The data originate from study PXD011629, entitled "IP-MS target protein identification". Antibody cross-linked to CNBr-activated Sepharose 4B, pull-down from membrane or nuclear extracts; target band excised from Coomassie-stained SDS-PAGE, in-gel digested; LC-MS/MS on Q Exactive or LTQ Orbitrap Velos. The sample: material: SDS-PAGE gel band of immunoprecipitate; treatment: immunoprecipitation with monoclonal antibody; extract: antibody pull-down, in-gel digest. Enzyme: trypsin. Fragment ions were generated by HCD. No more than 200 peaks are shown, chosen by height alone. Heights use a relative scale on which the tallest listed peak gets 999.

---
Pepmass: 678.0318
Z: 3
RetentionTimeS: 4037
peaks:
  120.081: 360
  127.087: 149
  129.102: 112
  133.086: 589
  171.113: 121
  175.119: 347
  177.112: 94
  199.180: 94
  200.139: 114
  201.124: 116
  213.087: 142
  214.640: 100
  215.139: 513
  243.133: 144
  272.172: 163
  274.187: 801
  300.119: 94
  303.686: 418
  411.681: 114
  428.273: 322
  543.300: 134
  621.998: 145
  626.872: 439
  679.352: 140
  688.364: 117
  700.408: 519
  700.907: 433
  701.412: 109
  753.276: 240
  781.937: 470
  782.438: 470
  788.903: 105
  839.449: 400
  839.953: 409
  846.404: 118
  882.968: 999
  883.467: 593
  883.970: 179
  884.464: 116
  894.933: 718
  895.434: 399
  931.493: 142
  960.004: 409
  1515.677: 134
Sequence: LGPSDYFGEIALLLN(+0.98)RPR
Posterior probability: 98%
PTMs: deamidation on N15
Chemical formula: C93H146N24O27
Explained intensity: 62%
Bonds covered: 11 of 17
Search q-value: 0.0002
Precursor neutral mass: 2031.074 Da
Order not shown by the fragments: G8-L14
Marked peaks: y15^2+ = 882.97, y15^2+ M+1 = 883.47, y12^2+ = 700.41, internal EI-CO = 215.14, y13^2+ = 781.94, y13^2+ M+1 = 782.44, y11^2+ = 626.87, y12^2+ M+1 = 700.91, y17^2+ = 960.00, y14^2+ M+1 = 839.95, y14^2+ = 839.45, imm F = 120.08, y1 = 175.12, y3 = 428.27, y15^2+ M+2 = 883.97, y2 = 272.17, internal EI = 243.13, y16^2+ = 931.49, y4 = 543.30, b2 = 171.11, y15^2+ M+3 = 884.46, y12^2+ M+2 = 701.41, y3^2+ = 214.64, internal PSD = 300.12